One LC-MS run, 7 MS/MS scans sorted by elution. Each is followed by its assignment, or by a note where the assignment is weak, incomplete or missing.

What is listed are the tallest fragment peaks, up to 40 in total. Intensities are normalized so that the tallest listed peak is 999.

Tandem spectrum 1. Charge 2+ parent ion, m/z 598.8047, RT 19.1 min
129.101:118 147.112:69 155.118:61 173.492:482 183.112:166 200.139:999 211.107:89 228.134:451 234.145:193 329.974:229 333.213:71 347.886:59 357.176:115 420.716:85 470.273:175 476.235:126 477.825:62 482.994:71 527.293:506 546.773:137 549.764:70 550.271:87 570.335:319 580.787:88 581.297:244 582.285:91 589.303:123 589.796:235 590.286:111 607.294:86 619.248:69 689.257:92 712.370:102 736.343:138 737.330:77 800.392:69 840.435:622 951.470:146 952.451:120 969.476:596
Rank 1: NLEGANQHVSK
Match confidence: 99%
Runners-up: none found
Formula: C49H81N17O18
Ion assignments:
| m/z | ion |
|---|---|
| 129.10 | y1-H2O+ |
| 147.11 | y1+ |
| 200.14 | a2+ |
| 211.11 | b2-NH3+ |
| 228.13 | b2+ |
| 234.15 | y2+ |
| 333.21 | y3+ |
| 357.18 | b3+ |
| 420.72 | y8++ |
| 470.27 | y4+ |
| 476.24 | y9-H2O++ |
| 581.30 | y5-NH3+ |
| 589.80 | p-H2O++ |
| 590.29 | p-NH3++ |
| 712.37 | y6+ |
| 840.44 | y8+ |
| 951.47 | y9-H2O+ |
| 952.45 | y9-NH3+ |
| 969.48 | y9+ |

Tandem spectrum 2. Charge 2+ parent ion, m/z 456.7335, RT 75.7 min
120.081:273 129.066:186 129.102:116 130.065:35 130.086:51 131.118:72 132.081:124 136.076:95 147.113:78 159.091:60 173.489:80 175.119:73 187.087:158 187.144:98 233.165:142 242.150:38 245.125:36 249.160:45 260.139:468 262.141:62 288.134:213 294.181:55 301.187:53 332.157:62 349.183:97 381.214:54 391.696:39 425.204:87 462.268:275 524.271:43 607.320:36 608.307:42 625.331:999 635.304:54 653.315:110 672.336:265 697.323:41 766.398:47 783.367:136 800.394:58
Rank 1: TWYLSSR
Match confidence: 98%
Runners-up: none found
Formula: C42H61N11O12
Ion assignments:
| m/z | ion |
|---|---|
| 136.08 | immonium Y |
| 159.09 | immonium W |
| 175.12 | y1+ |
| 245.13 | y2-NH3+ |
| 260.14 | a2+ |
| 288.13 | b2+ |
| 332.16 | y3-NH3+ |
| 349.18 | y3+ |
| 462.27 | y4+ |
| 607.32 | y5-H2O+ |
| 608.31 | y5-NH3+ |
| 625.33 | y5+ |

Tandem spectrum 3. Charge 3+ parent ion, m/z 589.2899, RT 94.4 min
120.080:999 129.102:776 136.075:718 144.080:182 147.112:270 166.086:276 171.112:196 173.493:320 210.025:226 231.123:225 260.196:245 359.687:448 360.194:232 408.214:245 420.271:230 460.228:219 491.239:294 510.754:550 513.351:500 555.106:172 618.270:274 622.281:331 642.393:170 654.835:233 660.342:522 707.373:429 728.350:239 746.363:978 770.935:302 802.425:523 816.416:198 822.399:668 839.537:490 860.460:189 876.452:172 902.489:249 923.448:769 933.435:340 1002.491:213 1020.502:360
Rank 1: KHFEGFPTDGNFELK
Match confidence: 90%
Runners-up: none found
Formula: C82H116N20O24
Ion assignments:
| m/z | ion |
|---|---|
| 120.08 | immonium F |
| 129.10 | y1-H2O+ |
| 147.11 | y1+ |
| 260.20 | y2+ |
| 510.75 | y9++ |
| 707.37 | y6+ |
| 728.35 | b6-H2O+ |
| 746.36 | b6+ |
| 822.40 | y7+ |
| 923.45 | y8+ |
| 1002.49 | y9-H2O+ |
| 1020.50 | y9+ |

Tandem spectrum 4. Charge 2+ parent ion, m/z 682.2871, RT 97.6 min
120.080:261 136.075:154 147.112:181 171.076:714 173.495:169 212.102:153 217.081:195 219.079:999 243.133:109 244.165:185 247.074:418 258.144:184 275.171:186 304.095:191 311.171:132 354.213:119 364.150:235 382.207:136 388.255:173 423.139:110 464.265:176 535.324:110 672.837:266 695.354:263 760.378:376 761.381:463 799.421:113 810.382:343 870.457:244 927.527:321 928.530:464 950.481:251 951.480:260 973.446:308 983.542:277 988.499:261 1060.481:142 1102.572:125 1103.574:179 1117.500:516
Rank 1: DMGSYDC(cam)FIQK
Match confidence: 99%
Runners-up: none found
Formula: C58H86N14O20S2
Ion assignments:
| m/z | ion |
|---|---|
| 120.08 | immonium F |
| 136.08 | immonium Y |
| 147.11 | y1+ |
| 219.08 | a2+ |
| 247.07 | b2+ |
| 258.14 | y2-NH3+ |
| 275.17 | y2+ |
| 304.10 | b3+ |
| 388.26 | y3+ |
| 535.32 | y4+ |
| 695.35 | y5+ |
| 810.38 | y6+ |
| 973.45 | y7+ |
| 1060.48 | y8+ |
| 1117.50 | y9+ |
Likely co-fragmented peptide: APNVLASEPEIPK, 2+, precursor 682.88. Ions: y2+ 244.17, b4+ 382.21, y7+ 799.42, y8+ 870.46, y9+ 983.54

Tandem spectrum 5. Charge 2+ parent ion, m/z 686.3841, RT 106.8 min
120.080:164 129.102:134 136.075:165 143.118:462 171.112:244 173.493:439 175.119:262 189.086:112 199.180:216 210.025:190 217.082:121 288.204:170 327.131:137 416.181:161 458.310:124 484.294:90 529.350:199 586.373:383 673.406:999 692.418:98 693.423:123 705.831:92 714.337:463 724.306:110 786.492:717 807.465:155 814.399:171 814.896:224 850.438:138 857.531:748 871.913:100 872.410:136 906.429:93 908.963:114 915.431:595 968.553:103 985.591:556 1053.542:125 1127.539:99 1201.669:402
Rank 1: KQEEVSAAIIQR
Match confidence: 75%
Runners-up: something unlisted [25%]
Ion assignments:
| m/z | ion |
|---|---|
| 175.12 | y1+ |
| 529.35 | y4+ |
| 857.53 | y8+ |
| 968.55 | y9-H2O+ |

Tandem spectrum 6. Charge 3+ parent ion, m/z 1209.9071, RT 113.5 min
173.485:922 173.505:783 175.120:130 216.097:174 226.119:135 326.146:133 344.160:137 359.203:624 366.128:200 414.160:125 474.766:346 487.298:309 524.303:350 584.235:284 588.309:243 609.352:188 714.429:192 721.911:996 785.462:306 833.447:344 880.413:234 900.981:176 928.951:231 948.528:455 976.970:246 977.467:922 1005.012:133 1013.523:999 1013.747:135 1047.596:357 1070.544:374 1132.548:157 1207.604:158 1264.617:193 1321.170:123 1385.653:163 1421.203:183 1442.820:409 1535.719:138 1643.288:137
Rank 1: NTQSENNAELNSWNPQNEDPQGIVYAQVKPSR
Match confidence: 90%
Runners-up: none found
Formula: C153H235N47O56
Ion assignments:
| m/z | ion |
|---|---|
| 175.12 | y1+ |
| 216.10 | b2+ |
| 226.12 | int. PQ |
| 326.15 | b3-H2O+ |
| 344.16 | b3+ |
| 359.20 | y3+ |
| 414.16 | b4-NH3+ |
| 474.77 | y8++ |
| 487.30 | y4+ |
| 524.30 | y9++ |
| 584.24 | int. PQNED |
| 609.35 | y11++ |
| 714.43 | y6+ |
| 721.91 | y13++ |
| 785.46 | y7+ |
| 900.98 | y16++ |
| 948.53 | y8+ |
| 1005.01 | y18-NH3++ |
| 1013.52 | y18++ |
| 1047.60 | y9+ |
| 1070.54 | y19++ |
| 1442.82 | y13+ |

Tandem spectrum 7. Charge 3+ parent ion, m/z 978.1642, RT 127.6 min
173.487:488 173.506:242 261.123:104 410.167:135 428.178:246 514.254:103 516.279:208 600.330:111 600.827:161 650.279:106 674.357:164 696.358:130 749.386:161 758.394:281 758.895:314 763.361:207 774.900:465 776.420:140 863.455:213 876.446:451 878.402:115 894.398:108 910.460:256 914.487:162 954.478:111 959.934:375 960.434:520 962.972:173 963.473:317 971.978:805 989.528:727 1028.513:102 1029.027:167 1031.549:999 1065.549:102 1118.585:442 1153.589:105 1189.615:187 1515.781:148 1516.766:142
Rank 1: ALEEALSIQASPSSPPAAFGSPEGVGGHLR
Match confidence: 60%
Runners-up: something unlisted [40%]
Ion assignments:
| m/z | ion |
|---|---|
| 514.25 | b5+ |
| 696.36 | b7-H2O+ |
| 774.90 | y16++ |
| 910.46 | y19++ |
| 1065.55 | y11+ |
| 1153.59 | y24++ |

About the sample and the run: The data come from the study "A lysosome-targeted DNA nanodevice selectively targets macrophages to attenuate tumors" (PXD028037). Sample source (organism): Mus musculus. The study asks why tumor-associated macrophages cross-present antigens poorly, linking this to hyperactive lysosomal cysteine protease activity, and tests a lysosome-targeted DNA nanodevice (E64-DNA) that inhibits these proteases in mouse tumor models. Proteomics compared whole-cell lysates of M1 and M2 bone marrow-derived macrophages and sorted M1-like and M2-like tumor-associated macrophages. Digestion: trypsin. Tandem mass spectra were obtained on Orbitrap Fusion Lumos by means of HCD fragmentation.